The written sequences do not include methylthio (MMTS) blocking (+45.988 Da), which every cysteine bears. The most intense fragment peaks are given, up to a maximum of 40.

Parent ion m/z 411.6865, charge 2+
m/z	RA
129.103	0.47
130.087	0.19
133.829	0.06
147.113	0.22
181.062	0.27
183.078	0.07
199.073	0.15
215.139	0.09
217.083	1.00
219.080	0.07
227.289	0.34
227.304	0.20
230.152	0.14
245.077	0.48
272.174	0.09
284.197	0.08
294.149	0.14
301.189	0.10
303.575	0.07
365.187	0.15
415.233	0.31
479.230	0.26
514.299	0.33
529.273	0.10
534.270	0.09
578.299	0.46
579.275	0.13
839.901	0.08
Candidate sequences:
1) DEVNAM[+15.9949]K (0.99)
Formula: C32H55N9O14S | Precursor mass error: -0.6 ppm | Share of listed intensity explained: 71% | Backbone bonds with an ion: 5 of 6 | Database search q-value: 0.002 | Measured neutral mass: 821.358 Da | Residues whose order the peaks leave open: D1-E2
Peak annotations:
129.10: y1-H2O
130.09: y1-NH3
147.11: y1
217.08: a2
219.08: int AM[+15.9949]
230.15: y2-CH4SO
245.08: b2
294.15: y2
301.19: y3-CH4SO
365.19: y3
415.23: y4-CH4SO
479.23: y4
514.30: y5-CH4SO
578.30: y5

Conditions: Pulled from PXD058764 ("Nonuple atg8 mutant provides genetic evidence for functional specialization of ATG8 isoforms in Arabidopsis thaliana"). This sample is of Arabidopsis thaliana origin. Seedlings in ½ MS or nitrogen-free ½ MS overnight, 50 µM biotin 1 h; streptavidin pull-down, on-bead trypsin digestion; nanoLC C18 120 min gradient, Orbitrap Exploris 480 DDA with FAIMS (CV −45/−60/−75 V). Sample conditions: strain: Col-0; material: seedlings, 7-day-old; extract: streptavidin pull-down of biotinylated proteins, on-bead trypsin digest. The sample was digested using trypsin. Fragmentation: HCD; instrument: Orbitrap Exploris 480.